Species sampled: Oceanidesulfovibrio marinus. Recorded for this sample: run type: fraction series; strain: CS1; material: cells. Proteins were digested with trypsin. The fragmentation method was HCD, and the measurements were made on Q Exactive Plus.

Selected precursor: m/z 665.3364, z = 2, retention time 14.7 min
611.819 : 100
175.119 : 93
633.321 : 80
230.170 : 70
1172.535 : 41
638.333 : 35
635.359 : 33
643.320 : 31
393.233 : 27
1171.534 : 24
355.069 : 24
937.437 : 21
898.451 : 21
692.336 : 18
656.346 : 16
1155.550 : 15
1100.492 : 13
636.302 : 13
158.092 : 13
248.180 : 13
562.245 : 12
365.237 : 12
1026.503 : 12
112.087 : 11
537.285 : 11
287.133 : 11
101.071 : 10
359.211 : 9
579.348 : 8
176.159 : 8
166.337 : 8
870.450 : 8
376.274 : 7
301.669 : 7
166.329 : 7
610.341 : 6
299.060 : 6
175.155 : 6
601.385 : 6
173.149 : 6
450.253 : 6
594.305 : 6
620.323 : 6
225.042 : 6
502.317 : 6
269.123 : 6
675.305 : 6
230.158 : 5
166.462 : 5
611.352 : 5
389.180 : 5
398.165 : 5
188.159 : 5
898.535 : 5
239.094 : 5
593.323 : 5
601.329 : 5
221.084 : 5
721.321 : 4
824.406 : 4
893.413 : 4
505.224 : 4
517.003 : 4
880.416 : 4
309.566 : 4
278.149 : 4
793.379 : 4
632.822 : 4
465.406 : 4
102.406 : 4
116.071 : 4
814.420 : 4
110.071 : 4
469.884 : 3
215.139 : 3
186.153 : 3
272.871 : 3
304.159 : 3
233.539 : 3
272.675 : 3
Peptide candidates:
  [+229.1629]-YGSTPYQER (secure)
Precursor mass error: +1.4 ppm
Cleavages seen: 7 of 8
Measured neutral mass: 1328.658 Da
Residues whose order the peaks leave open: P5-Y6
Assigned peaks: y1 175.119; tag ion 230.170; b4 638.333; b1 393.233; y8 937.437; b6 898.451; y5 692.336; b8 1155.550; y1-NH3 158.092; a1 365.237; b7 1026.503; R-NH3 immonium 112.087; b3 537.285; y2-NH3 287.133; Q immonium 101.071; a6 870.450; a4 610.341; b2 450.253; b4-H2O 620.323; y5-NH3 675.305; internal PYQ 389.180; y7 880.416; y6 793.379; y2 304.159